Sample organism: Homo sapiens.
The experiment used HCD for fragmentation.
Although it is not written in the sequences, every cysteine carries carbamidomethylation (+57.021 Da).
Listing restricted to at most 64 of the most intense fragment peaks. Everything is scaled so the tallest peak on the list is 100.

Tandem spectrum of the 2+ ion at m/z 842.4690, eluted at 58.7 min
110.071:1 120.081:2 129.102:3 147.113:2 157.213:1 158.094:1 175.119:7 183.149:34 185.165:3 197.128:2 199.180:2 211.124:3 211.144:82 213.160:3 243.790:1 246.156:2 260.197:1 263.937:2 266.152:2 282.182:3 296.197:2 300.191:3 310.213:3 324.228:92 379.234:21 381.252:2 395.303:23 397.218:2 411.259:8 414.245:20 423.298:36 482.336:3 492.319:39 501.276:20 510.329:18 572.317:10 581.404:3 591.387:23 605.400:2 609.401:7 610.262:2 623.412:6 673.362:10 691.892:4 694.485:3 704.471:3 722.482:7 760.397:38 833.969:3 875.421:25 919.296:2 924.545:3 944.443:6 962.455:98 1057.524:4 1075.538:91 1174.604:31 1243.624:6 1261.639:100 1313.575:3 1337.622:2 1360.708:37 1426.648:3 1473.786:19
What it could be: {"PLLVSVLSDSTASPAAR": 0.99}
Modifications: none | Chemical formula: C73H126N20O25 | Calculated monoisotopic mass: 1682.9203 Da | Precursor error: +1.9 ppm | Share of listed intensity explained: 92% | Backbone bonds with an ion: 14 of 16 | Source protein: Interferon-related developmental regulator 2 (IFRD2, Q12894) | Residues the ladder does not order: P1-L2, P14-A15
Fragment annotation:
110.071 1 n/a
120.081 2 n/a
129.102 3 n/a
147.113 2 n/a
157.213 1 n/a
158.094 1 y1-17
175.119 7 y1
183.149 34 a2
185.165 3 internal LV-28
197.128 2 n/a
199.180 2 n/a
211.124 3 n/a
211.144 82 b2
213.160 3 internal LV
243.790 1 n/a
246.156 2 y2
260.197 1 n/a
263.937 2 n/a
266.152 2 n/a
282.182 3 internal LVS-18
296.197 2 n/a
300.191 3 internal LVS
310.213 3 n/a
324.228 92 b3
379.234 21 n/a
381.252 2 n/a
395.303 23 a4
397.218 2 y4-17
411.259 8 n/a
414.245 20 y4
423.298 36 b4
482.336 3 a5
492.319 39 b5-18
501.276 20 y5
510.329 18 b5
572.317 10 y6
581.404 3 a6
591.387 23 b6-18
605.400 2 n/a
609.401 7 b6
610.262 2 n/a
623.412 6 n/a
673.362 10 y7
691.892 4 n/a
694.485 3 a7
704.471 3 b7-18
722.482 7 b7
760.397 38 y8
833.969 3 n/a
875.421 25 y9
919.296 2 n/a
924.545 3 b9
944.443 6 y10-18
962.455 98 y10
1057.524 4 y11-18
1075.538 91 y11
1174.604 31 y12
1243.624 6 y13-18
1261.639 100 y13
1313.575 3 n/a
1337.622 2 n/a
1360.708 37 y14
1426.648 3 n/a
1473.786 19 y15